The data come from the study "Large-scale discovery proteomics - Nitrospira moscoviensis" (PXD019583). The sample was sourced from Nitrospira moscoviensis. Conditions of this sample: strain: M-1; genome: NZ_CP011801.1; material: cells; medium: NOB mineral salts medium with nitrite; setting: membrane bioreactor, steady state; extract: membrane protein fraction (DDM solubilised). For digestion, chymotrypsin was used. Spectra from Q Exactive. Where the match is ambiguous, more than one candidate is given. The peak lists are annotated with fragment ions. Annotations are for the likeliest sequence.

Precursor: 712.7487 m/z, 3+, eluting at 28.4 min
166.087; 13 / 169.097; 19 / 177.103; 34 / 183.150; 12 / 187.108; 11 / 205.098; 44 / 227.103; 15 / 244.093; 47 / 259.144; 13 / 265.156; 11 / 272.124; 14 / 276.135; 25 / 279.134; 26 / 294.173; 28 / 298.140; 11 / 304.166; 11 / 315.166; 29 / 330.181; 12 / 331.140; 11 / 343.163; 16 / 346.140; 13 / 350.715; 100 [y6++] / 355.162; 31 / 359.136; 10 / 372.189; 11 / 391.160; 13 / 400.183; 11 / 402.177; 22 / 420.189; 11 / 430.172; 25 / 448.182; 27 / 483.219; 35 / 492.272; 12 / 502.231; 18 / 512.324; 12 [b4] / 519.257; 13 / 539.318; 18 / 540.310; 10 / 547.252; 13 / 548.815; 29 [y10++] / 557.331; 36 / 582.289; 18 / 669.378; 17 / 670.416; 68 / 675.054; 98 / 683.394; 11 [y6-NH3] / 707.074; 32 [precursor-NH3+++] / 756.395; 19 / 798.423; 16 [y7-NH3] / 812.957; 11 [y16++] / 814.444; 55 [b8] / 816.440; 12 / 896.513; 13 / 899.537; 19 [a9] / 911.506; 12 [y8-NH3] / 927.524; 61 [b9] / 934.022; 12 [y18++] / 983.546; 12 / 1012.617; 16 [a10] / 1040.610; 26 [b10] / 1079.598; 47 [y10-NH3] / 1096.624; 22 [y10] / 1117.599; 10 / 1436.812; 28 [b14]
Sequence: RLLEGTSGIIPAIDQAGRRL (prob. 0.90)
Mods: none; Theoretical neutral mass: 2135.2175 Da; Precursor mass error: +3.2 ppm; Matched intensity: 34%; Backbone bonds with an ion: 6 of 19; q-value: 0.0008; Taxon: Nitrospira moscoviensis; Termini: one end was not made by the enzyme